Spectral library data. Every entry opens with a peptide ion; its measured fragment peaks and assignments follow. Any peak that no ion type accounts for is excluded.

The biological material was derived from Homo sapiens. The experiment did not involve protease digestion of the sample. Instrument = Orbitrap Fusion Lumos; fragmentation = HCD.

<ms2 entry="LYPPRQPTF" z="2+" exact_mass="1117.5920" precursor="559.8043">
<Mz>120.081 136.076 166.086 249.160 277.155 351.214 364.188 373.203 412.724 421.730 479.274 503.260 580.323 648.347 745.400 825.427 842.453</Mz>
<I>4 18 4 28 6 2 1 5 3 100 2 1 1 4 31 2 70</I>
<assignment>"Imm-F" "Imm-Y" "y1" "a2" "b2" "internal PPR" "y3" "y6^2" "y7-H2O^2" "y7^2" "internal PPRQ" "y8^2" "internal PRQPT" "y5" "y6" "y7-NH3" "y7"</assignment>
</ms2>
Confidence: 0.99

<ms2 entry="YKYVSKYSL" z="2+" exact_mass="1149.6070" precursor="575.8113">
<Mz>132.102 136.076 216.134 219.134 235.144 251.102 263.139 275.139 292.166 315.203 350.171 361.188 379.197 382.198 437.219 455.229 466.230 478.267 485.767 494.280 510.296 554.299 579.315 597.325 613.335 623.320 641.330 678.381 696.394 769.424 841.446 859.457 914.474 932.488 987.549</Mz>
<I>5 34 35 13 5 6 6 16 51 5 6 4 7 5 6 24 4 23 5 30 13 6 3 42 6 13 37 3 34 7 9 100 5 7 7</I>
<assignment>"y1" "Imm-Y" "internal SK" "y2" "internal YV-CO" "internal YS" "internal YV" "b2-NH3" "b2" "internal VSK" "internal YVS" "internal SKY-H2O" "internal SKY" "y3" "b3-H2O" "b3" "internal SKYS" "internal KYVS" "y8-NH3^2" "y8^2" "y4" "b4" "y5-H2O" "y5" "a5" "b5-H2O" "b5" "y6-H2O" "y6" "b6" "y7-H2O" "y7" "b7-H2O" "b7" "y8"</assignment>
</ms2>
Confidence: 0.99